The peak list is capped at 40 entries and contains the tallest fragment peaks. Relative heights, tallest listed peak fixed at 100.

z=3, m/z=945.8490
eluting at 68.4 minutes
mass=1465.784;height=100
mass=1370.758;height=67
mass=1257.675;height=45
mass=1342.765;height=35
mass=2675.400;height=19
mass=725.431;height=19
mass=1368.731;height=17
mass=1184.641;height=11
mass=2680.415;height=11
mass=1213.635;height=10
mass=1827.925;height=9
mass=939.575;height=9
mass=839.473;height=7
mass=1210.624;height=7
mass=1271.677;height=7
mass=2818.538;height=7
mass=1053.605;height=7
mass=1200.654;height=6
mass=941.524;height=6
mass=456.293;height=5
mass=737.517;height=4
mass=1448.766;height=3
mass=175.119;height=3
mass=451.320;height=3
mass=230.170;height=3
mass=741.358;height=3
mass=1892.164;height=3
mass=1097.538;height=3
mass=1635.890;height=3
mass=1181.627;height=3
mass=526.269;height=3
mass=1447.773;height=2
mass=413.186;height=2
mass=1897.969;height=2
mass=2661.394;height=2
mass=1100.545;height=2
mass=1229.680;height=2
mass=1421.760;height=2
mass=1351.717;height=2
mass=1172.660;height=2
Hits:
1. (tmtpro)-K(tmtpro)SDC(cam)TGLPPSMLTNPATPLAR: 99%
Theoretical neutral mass: 2834.5280 Da
Error: -1.0 ppm
Matched intensity: 79%
Bond coverage: 13 of 20
Protein match: PiggyBac transposable element derived 5 (Pgbd5, D3ZSZ4)
Residues: 369-389
Protein's organism: Rattus norvegicus
Observed mass: 2834.525 Da
Order not fixed by the main ion series: S2-D3, C4-T5, L12-T13, P15-T17, P18-A20
Labelled peaks: y1+ = 175.12; int PPSM = 413.19; y4+ = 456.29; int PPSML = 526.27; y7+ = 725.43; b1+ = 737.52; y8+ = 839.47; b3+ = 939.58; y10+ = 1053.61; a5+ = 1172.66; b17-H2O++ = 1181.63; y11+ = 1184.64; b5+ = 1200.65; a6+ = 1229.68; b6+ = 1257.68; y12+ = 1271.68; a7+ = 1342.77; y13+ = 1368.73; b7+ = 1370.76; y14-H2O+ = 1447.77; y14-NH3+ = 1448.77; y14+ = 1465.78; y16+ = 1635.89

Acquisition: Sample species: Rattus norvegicus. Recorded for this sample: material: hippocampus; time: aged (70 weeks old at start); tmt mix: ethanol gavage and water gavage rats; fraction: 12. Peptides were generated by digestion with trypsin. What were the spectra measured on? Q Exactive HF.